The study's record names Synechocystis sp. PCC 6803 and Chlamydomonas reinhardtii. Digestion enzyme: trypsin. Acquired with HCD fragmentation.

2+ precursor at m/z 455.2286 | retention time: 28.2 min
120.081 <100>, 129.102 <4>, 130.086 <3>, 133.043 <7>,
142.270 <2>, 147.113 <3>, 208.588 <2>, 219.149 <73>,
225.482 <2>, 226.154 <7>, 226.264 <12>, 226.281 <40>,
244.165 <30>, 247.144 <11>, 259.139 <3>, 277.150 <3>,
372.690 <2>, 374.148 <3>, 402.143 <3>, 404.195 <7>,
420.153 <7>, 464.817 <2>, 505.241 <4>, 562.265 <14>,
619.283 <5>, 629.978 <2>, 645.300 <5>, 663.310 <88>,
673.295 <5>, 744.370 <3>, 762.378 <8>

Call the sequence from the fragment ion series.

The precursor at m/z 455.2286, charge 2+, has a neutral mass of 908.443 Da.

Beginning at water plus a proton (19.018), read the y ions from the C-terminus:
y1 147.113: +128.095 = K
y2 244.165: +97.052 = P
y3 404.195: +160.030 = C(+57.02)
y4 505.241: +101.046 = T
y5 562.265: +57.024 = G
y6 663.310: +101.045 = T
y7 762.378: +99.068 = V
Subtracting the last y ion from MH+: 147.07 = F

The matched peptide reads FVTGTC(+57.02)PK and has a calculated mass of 908.443 Da.

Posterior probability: 0.99
Explained peaks: {"147.113": "y1", "244.165": "y2", "404.195": "y3", "505.241": "y4", "562.265": "y5", "663.310": "y6", "762.378": "y7", "247.144": "b2", "129.102": "y1-H2O", "130.086": "y1-NH3", "226.154": "y2-H2O", "645.300": "y6-H2O", "744.370": "y7-H2O", "372.690": "y7-H2O++", "219.149": "a2", "420.153": "internal-TGTC(+57.02)", "120.081": "Imm-F", "133.043": "Imm-C(cam)"}